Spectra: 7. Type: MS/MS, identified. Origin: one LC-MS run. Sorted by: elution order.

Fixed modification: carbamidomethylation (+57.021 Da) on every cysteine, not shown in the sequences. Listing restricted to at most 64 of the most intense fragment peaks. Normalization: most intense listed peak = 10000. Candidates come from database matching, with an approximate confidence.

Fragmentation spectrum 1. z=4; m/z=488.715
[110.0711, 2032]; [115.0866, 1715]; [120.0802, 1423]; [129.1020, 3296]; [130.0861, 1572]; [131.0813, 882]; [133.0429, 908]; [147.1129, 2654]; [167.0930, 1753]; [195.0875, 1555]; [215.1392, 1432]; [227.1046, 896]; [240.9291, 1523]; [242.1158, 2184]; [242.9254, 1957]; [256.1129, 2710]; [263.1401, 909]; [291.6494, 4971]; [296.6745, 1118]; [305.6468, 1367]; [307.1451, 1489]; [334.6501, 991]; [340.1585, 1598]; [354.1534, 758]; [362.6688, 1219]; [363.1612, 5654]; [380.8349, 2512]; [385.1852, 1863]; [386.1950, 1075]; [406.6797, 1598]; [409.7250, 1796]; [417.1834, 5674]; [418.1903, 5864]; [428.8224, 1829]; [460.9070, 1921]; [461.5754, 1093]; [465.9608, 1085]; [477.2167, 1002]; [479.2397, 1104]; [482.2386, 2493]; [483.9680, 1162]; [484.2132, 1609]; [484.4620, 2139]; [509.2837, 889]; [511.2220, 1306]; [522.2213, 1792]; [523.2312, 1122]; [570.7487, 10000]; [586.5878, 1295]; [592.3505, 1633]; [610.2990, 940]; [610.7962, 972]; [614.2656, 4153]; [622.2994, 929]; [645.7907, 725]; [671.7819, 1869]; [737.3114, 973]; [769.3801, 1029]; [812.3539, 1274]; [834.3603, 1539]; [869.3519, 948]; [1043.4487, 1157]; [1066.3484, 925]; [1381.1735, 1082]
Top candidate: GHRCVN(+0.98)SPGSFRCECK
Assignment confidence: 99%
Matched intensity: 50%
Peaks accounted for:
- 570.75: y9++
- 363.16: b6++
- 614.27: y10++
- 129.10: y1-H2O
- 256.11: b4++
- 147.11: y1
- 380.83: y9+++
- 242.12: internal-SPG
- 484.46: prec-NH3++++
- 110.07: immonium H
- 671.78: y11++
- 522.22: y8++
- 167.09: a2
- 484.21: prec-H2O++++
- 406.68: b7++
- 130.09: y1-NH3
- 195.09: b2
- 307.15: y2
- 120.08: immonium F
- 305.65: b5++
- 511.22: b4
- 586.59: y14+++
- 812.35: b7
- 1043.45: y8
- 610.30: b5
- 133.04: immonium C(cam)
- 354.15: b6-H2O++

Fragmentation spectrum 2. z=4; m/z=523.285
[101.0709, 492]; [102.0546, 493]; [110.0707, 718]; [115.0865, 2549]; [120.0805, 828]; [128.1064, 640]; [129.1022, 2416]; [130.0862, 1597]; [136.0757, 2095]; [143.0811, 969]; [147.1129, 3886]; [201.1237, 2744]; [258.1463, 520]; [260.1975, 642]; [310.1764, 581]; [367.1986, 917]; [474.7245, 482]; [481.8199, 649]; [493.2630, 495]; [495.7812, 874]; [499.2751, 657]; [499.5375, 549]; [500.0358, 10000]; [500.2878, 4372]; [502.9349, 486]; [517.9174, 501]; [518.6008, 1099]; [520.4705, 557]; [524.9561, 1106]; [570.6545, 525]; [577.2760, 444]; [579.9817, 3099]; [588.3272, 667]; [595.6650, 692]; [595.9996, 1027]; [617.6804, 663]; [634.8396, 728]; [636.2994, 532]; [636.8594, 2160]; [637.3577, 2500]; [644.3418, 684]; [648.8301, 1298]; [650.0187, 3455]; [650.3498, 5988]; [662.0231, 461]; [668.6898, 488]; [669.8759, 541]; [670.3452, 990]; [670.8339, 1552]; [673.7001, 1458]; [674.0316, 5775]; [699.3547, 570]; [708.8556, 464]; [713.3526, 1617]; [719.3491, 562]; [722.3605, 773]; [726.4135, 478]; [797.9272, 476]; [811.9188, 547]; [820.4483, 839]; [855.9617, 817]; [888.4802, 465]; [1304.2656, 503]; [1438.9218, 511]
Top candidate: AAYERQVPPRAVINSAGYK
Assignment confidence: 99%
Matched intensity: 41%
Peaks accounted for:
- 650.35: y17+++ 13C
- 147.11: y1
- 650.02: y17+++
- 115.09: a2
- 637.36: y12++ 13C
- 129.10: y1-H2O
- 636.86: y12++
- 136.08: immonium Y
- 130.09: y1-NH3
- 673.70: y18+++
- 596.00: y16+++ 13C
- 143.08: b2
- 367.20: y3
- 595.67: y16+++
- 588.33: y11++
- 310.18: y2
- 719.35: b6
- 669.88: b12++
- 102.05: immonium E
- 101.07: immonium Q
- 726.41: b13++
- 577.28: internal-YERQ

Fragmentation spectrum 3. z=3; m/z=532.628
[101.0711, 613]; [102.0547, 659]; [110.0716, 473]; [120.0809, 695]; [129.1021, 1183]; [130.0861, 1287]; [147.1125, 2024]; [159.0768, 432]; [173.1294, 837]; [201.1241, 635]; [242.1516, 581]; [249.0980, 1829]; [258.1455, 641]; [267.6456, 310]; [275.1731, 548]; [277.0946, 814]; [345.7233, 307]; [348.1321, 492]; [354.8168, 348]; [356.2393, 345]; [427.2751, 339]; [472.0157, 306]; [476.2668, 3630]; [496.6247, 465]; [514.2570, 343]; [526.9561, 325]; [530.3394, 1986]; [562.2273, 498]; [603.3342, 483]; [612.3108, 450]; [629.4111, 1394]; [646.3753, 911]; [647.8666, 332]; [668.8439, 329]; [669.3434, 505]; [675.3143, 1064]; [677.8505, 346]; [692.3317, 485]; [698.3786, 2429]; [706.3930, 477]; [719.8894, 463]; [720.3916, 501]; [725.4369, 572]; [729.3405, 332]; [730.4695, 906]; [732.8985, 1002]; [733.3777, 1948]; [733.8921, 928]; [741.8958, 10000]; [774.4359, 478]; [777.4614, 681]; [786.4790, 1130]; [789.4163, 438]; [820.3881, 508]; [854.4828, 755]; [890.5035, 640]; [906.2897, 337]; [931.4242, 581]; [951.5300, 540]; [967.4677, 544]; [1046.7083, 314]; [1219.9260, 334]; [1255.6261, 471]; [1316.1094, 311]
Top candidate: LSTRFTCTVNRIK
Assignment confidence: 99%
Matched intensity: 52%
Peaks accounted for:
- 741.90: y12++
- 698.38: y11++
- 147.11: y1
- 530.34: y4
- 733.38: y12-NH3++
- 629.41: y5
- 130.09: y1-NH3
- 129.10: y1-H2O
- 732.90: y12-H2O++
- 730.47: y6
- 173.13: a2
- 120.08: immonium F
- 890.50: y7
- 201.12: b2
- 967.47: b8
- 669.34: b11++ 13C
- 706.39: b6
- 647.87: y10++
- 668.84: b11++
- 526.96: prec-NH3+++

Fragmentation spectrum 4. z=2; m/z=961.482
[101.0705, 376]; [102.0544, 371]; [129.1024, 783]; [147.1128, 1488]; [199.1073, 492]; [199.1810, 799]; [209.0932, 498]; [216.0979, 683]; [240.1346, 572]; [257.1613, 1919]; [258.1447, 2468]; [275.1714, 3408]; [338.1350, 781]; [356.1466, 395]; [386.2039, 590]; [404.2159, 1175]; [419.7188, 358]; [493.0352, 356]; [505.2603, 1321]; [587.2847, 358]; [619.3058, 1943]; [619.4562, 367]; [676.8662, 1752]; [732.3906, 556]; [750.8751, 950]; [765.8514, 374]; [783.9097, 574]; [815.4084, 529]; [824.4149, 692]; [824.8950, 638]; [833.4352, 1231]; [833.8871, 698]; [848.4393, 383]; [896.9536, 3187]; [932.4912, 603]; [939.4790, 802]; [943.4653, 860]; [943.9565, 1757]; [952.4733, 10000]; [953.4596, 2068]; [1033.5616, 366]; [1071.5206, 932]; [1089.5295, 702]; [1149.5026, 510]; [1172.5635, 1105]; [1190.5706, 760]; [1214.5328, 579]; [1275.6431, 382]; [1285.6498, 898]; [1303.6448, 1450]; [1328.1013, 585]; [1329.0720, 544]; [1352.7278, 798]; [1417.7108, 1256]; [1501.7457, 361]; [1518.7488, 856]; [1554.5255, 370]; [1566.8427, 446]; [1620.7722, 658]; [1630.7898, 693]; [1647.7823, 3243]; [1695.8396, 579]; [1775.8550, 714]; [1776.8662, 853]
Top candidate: EPEVDYRTVTINTEQK
Assignment confidence: 99%
Matched intensity: 79%
Peaks accounted for:
- 952.47: prec-H2O++
- 275.17: y2
- 1647.78: b14
- 896.95: y15++
- 258.14: y2-NH3
- 619.31: y5
- 257.16: y2-H2O
- 676.87: y11++
- 147.11: y1
- 1303.64: b11
- 505.26: y4
- 1417.71: b12
- 833.44: y7
- 404.22: y3
- 1172.56: b10-H2O
- 750.88: b13-H2O++
- 1071.52: b9-H2O
- 1285.65: b11-H2O
- 1518.75: b13
- 1776.87: b15 13C
- 1352.73: y11
- 129.10: y1-H2O
- 338.14: b3-H2O
- 1190.57: b10
- 1775.86: b15
- 1089.53: b9
- 1630.79: b14-NH3
- 216.10: internal-NT
- 932.49: y8
- 386.20: y3-H2O
- 1695.84: y14
- 783.91: y13++
- 732.39: y6
- 209.09: b2-H2O
- 199.11: a2
- 1566.84: y13
- 356.15: b3
- 848.44: y14++
- 101.07: immonium Q
- 102.05: a1
- 1033.56: y9
- 1501.75: b13-NH3
- 587.28: b10-NH3++

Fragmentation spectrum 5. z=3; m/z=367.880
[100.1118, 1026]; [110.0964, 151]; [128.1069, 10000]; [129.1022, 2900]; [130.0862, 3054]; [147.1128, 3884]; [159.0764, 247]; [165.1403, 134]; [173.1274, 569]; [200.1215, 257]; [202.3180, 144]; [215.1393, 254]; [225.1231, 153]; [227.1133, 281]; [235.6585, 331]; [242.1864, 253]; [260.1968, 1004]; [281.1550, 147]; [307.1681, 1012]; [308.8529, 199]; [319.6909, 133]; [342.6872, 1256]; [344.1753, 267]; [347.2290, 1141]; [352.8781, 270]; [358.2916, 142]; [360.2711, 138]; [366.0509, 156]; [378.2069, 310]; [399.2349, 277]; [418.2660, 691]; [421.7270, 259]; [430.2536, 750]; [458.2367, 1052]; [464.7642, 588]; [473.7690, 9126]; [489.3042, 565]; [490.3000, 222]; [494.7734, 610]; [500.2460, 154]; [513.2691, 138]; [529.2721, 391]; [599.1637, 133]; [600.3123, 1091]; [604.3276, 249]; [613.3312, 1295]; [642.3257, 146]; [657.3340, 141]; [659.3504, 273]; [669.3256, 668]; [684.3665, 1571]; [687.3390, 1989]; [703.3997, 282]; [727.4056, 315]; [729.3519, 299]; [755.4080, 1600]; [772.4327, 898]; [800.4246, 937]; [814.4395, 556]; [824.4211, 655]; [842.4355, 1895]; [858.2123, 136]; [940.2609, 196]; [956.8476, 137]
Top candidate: (+42.01)-ISRVDAASLK
Assignment confidence: 99%
Matched intensity: 79%
Peaks accounted for:
- 128.11: a1
- 473.77: y9++
- 147.11: y1
- 130.09: y1-NH3
- 129.10: y1-H2O
- 842.44: b8
- 755.41: b7
- 684.37: b6
- 613.33: b5
- 342.69: b6++
- 347.23: y3
- 458.24: internal-SRVD
- 307.17: b5++
- 260.20: y2
- 430.25: y8++
- 418.27: y4
- 824.42: b8-H2O
- 464.76: y9-H2O++
- 489.30: y5
- 814.44: a8
- 727.41: a7
- 378.21: b7++
- 703.40: y7
- 399.23: b3
- 421.73: b8++
- 200.12: b3++
- 215.14: a2
- 242.19: y2-H2O
- 604.33: y6
- 159.08: internal-AS
- 225.12: b2-H2O

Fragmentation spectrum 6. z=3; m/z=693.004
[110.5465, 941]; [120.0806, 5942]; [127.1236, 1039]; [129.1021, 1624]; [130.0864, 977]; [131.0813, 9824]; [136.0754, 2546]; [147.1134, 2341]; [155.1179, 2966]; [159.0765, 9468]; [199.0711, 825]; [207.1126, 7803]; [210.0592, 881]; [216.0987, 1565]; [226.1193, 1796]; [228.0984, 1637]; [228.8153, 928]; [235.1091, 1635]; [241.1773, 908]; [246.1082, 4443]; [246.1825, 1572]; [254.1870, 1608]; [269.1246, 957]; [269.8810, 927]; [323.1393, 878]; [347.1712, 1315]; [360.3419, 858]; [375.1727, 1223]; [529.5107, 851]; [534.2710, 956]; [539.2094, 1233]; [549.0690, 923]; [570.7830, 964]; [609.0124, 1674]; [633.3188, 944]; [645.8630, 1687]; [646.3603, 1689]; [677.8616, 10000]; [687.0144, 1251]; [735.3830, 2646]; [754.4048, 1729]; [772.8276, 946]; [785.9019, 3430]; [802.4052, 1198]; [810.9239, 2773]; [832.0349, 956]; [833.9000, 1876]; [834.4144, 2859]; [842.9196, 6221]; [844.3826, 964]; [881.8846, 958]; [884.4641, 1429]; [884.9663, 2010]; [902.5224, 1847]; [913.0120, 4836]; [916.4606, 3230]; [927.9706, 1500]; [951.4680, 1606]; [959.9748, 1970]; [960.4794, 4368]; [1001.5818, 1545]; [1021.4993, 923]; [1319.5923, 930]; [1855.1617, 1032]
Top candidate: SASFNTDPYVREFGIM(+15.99)VK
Assignment confidence: 90%
Matched intensity: 71%
Peaks accounted for:
- 677.86: y11++
- 131.08: a2
- 159.08: b2
- 207.11: internal-SF-CO
- 842.92: y14++
- 120.08: immonium F
- 246.11: b3
- 960.48: y16++ 13C
- 785.90: y13++
- 916.46: y15++
- 834.41: y14-NH3++
- 810.92: y14-CH4SO++
- 735.38: y12++
- 136.08: immonium Y
- 147.11: y1
- 884.97: y15-CH4SO++ 13C
- 959.97: y16++
- 833.90: b15-H2O++
- 646.36: y11-CH4SO++ 13C
- 645.86: y11-CH4SO++
- 228.10: b3-H2O
- 235.11: internal-SF
- 129.10: y1-H2O
- 951.47: y16-NH3++
- 246.18: y2
- 216.10: internal-NT
- 927.97: y16-CH4SO++
- 884.46: y15-CH4SO++
- 687.01: prec-H2O+++
- 375.17: b4-H2O
- 130.09: y1-NH3

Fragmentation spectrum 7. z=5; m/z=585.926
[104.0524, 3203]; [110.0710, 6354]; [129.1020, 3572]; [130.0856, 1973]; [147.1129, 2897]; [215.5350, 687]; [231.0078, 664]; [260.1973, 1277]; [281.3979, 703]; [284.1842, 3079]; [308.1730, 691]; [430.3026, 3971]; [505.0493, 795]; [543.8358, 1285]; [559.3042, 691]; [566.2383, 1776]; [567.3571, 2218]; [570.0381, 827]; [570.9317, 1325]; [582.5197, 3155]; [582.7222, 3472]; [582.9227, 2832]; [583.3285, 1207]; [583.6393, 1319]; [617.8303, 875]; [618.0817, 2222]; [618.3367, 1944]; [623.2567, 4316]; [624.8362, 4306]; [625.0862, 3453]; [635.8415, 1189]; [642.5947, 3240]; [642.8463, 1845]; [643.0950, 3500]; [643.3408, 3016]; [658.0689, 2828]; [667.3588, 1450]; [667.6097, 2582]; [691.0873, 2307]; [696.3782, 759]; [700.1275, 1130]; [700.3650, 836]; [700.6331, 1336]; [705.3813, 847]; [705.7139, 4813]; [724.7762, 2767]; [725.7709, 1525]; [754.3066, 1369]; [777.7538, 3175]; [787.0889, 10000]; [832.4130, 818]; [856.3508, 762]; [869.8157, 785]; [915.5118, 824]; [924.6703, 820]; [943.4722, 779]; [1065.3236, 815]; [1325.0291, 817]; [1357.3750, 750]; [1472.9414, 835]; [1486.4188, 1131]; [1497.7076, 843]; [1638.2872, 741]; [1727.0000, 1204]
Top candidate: RYMDGMTVGVVRQVRPIVGPFHAVLK
Assignment confidence: 90%
Matched intensity: 54%
Peaks accounted for:
- 787.09: b21+++
- 110.07: immonium H
- 705.71: b19+++
- 623.26: b5
- 430.30: y4
- 129.10: y1-H2O
- 582.72: prec-NH3^5 13C
- 104.05: immonium M
- 582.52: prec-NH3^5
- 284.18: y5++
- 147.11: y1
- 582.92: prec-NH3^5 13C2
- 658.07: y18+++
- 724.78: y20+++
- 691.09: y19+++
- 567.36: y5
- 130.09: y1-NH3
- 566.24: b4
- 754.31: b6
- 583.64: b15+++
- 260.20: y2
- 308.17: internal-HAV

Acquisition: Sample species: Homo sapiens. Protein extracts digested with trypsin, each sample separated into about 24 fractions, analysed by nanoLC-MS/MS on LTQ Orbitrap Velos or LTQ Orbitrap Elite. Proteolysis was carried out with trypsin. The technique used to fragment the peptides was HCD.